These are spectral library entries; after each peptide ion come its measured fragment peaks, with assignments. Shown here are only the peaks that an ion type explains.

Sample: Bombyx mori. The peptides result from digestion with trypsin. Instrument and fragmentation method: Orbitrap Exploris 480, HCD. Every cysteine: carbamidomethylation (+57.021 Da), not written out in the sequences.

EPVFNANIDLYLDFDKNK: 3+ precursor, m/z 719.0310
-----
158.093;18.3 <internal NA-CO>
186.088;62.2 <internal NA>
199.108;29.7 <a2>
200.140;27.0 <internal NI-CO>
201.123;20.7 <internal ID-CO>
209.092;81.1 <b2-H2O>
228.134;19.6 <internal NI>
229.118;28.9 <internal ID>
244.131;23.4 <y2-NH3>
249.161;26.9 <internal LY-CO>
261.157;44.2 <y2>
262.119;48.8 <internal FN>
277.155;17.7 <internal LY>
300.130;25.9 <internal NAN>
333.156;15.1 <internal FNA>
343.164;17.4 <internal NID>
389.251;39.3 <y3>
392.185;19.8 <internal DLY>
414.200;17.5 <internal ANID>
504.280;27.5 <y4>
505.266;14.9 <internal IDLY>
569.279;15.9 <b5-H2O>
640.311;27.2 <b6-H2O>
651.347;54.9 <y5>
766.376;83.2 <y6>
772.364;17.8 <b7>
879.461;100.0 <y7>
1000.484;22.6 <b9>
1042.525;82.6 <y8>
1155.613;42.3 <y9>
1270.636;92.2 <y10>
1383.720;21.0 <y11>
-----
Confidence in the match: confident, 99%